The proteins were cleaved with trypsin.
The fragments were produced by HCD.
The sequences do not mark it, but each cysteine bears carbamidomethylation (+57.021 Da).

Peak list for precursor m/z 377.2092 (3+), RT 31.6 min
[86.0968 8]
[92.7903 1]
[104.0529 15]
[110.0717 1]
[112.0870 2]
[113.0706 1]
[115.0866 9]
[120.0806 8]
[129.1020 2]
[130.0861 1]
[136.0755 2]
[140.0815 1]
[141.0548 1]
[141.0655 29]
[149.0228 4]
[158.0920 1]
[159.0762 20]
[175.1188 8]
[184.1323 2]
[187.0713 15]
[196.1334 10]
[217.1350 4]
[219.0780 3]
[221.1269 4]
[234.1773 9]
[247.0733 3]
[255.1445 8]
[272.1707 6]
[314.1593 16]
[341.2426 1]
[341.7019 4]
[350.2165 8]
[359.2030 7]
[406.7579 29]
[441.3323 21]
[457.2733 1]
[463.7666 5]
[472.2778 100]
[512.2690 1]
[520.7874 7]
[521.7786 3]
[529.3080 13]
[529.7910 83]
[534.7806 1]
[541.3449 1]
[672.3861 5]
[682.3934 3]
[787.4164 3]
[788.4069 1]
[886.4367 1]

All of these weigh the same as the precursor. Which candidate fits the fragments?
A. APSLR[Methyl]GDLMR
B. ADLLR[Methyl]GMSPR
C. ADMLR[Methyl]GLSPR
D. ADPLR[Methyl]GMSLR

C fits best. The matched b and y ions number 2 for A, 6 for B, 9 for C and 4 for D.

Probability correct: 95%
Marked peaks: 86.10 imm(L/I), 104.05 imm(M), 112.09 imm(R-NH3), 158.09 y1-NH3, 159.08 a2, 175.12 y1, 187.07 b2, 219.08 int(DM-CO), 247.07 int(DM), 255.14 y2-NH3, 272.17 y2, 341.70 y6-NH3++, 350.22 y6++, 359.20 y3, 406.76 y7++, 463.77 y8-NH3++, 472.28 y8++, 520.79 y9-H2O++, 529.31 y5, 529.79 y9++, 682.39 y6-NH3